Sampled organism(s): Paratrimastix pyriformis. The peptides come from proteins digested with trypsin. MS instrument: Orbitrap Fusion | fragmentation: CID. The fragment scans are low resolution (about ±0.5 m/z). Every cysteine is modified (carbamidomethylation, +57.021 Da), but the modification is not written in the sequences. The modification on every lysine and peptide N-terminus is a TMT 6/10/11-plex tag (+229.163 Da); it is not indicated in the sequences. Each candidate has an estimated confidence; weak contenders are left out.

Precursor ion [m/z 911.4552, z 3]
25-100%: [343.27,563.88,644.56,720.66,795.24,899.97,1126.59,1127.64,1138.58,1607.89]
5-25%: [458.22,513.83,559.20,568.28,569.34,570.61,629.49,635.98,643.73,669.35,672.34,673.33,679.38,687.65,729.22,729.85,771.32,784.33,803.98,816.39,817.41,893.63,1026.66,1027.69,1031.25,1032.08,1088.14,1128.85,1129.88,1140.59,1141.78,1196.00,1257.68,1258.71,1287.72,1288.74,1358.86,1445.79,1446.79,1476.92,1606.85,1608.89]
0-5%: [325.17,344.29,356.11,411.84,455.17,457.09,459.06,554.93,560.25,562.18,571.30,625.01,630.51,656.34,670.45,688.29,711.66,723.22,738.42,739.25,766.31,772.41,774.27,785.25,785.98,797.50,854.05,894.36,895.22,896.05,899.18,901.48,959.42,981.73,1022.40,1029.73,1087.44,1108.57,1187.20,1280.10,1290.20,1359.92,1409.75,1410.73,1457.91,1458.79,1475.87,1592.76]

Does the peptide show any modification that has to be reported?
Nope.

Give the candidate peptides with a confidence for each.
LPESCPLNFSTMPEEVLTDPAR
Certainty: 0.99
Alternatives: none in contention

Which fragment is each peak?
458.22,y(4)
559.20,y(5)
672.34,y(6)
1126.59,y(10)
563.88,y(10)++
1257.68,y(11)
629.49,y(11)++
1445.79,y(13)
1592.76,y(14)
854.05,y(15)++
569.34,b(3)
656.34,b(4)
816.39,b(5)
1026.66,b(7)
1140.59,b(8)
1287.72,b(9)
644.56,b(9)++
1475.87,b(11)
738.42,b(11)++
1606.85,b(12)
803.98,b(12)++
1031.25,b(16)++
325.17,y(3)-H2O
1108.57,y(10)-H2O
795.24,b(12)-H2O++
343.27,y(3) or b(1)
729.85,b(11)-H2O++ or b(11)-NH3++
459.06,y(4) 13C
560.25,y(5) 13C
673.33,y(6) 13C
817.41,b(5) 13C
1027.69,b(7) 13C
1127.64,y(10) 13C
1141.78,b(8) 13C
1258.71,y(11) 13C
1288.74,b(9) 13C
1446.79,y(13) 13C
1607.89,b(12) 13C

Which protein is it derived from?
Methionine aminopeptidase 1 (PAPYR_6293, A0ABQ8UGX0), residues 351 to 372.

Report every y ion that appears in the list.
y4, y5, y6, y10, y11, y13, y14 and y15.

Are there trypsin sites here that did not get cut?
No missed cleavages.